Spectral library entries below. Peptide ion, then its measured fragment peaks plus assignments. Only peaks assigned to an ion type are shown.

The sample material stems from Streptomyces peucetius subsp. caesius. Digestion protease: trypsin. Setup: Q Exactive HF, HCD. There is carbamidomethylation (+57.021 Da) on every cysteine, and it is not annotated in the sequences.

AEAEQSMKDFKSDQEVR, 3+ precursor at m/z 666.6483
158.092; 848 "y1-NH3"
173.092; 8836 "a2"
175.119; 4504 "y1"
183.077; 525 "b2-H2O"
201.087; 9999 "b2"
230.114; 589 "internal-EQ-CO"
244.131; 466 "a3"
258.108; 927 "internal-EQ"
272.124; 2413 "b3"
274.188; 4294 "y2"
276.169; 707 "internal-FK"
329.144; 954 "internal-AEQ"
401.163; 552 "b4"
431.223; 860 "y7^2"
462.203; 774 "internal-SMKD"
504.761; 1522 "y8^2"
514.265; 685 "y4-NH3"
531.287; 4018 "y4"
626.318; 780 "y10^2"
646.320; 1143 "y5"
733.348; 7230 "y6"
790.875; 1614 "y13-NH3^2"
854.904; 545 "y14-H2O^2"
855.401; 1022 "y14-NH3^2"
861.442; 1981 "y7"
863.904; 648 "y14^2"
899.426; 1961 "y15^2"
990.437; 972 "b9"
1008.510; 2750 "y8"
1106.512; 542 "y9-NH3"
1123.545; 2907 "y9"
1251.629; 1212 "y10"
P(correct): 0.99